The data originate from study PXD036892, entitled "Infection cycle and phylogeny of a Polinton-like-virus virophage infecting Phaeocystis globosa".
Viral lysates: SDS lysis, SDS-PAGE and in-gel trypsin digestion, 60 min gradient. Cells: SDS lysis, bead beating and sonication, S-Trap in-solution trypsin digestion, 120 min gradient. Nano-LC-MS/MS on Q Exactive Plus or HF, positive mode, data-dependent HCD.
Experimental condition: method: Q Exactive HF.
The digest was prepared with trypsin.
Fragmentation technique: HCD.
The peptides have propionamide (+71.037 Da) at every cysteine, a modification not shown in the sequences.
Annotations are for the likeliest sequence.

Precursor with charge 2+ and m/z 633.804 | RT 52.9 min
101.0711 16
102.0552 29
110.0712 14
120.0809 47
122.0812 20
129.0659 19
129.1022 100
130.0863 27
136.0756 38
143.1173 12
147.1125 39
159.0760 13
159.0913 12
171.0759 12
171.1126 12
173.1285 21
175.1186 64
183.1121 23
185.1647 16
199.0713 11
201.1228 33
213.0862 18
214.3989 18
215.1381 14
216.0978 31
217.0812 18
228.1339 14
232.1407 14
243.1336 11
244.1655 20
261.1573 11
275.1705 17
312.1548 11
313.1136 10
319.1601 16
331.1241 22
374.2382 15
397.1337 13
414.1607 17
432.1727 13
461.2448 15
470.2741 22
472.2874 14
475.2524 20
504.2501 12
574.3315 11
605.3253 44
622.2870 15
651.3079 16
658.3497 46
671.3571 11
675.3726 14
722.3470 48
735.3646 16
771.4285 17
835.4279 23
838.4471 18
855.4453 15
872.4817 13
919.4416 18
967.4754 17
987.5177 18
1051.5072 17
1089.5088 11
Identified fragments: 175.1186 [y1], 199.0713 [b2-NH3], 216.0978 [b2], 313.1136 [b3-H2O], 331.1241 [b3], 414.1607 [b4-H2O], 432.1727 [b4], 472.2874 [y4-CH4SO], 651.3079 [y5], 658.3497 [y6-CH4SO], 722.3470 [y6], 835.4279 [y7], 872.4817 [y8-CH4SO], 919.4416 [y8-NH3], 1051.5072 [y9]
Leading candidate: TNDTIADM[Oxidation]LTR - 0.99
Elemental formula: C50H87N15O21S; Calculated monoisotopic mass: 1265.5922 Da; Bond coverage: 6 of 10; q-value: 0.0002; Residues whose order the peaks leave open: T1-N2, D7-T10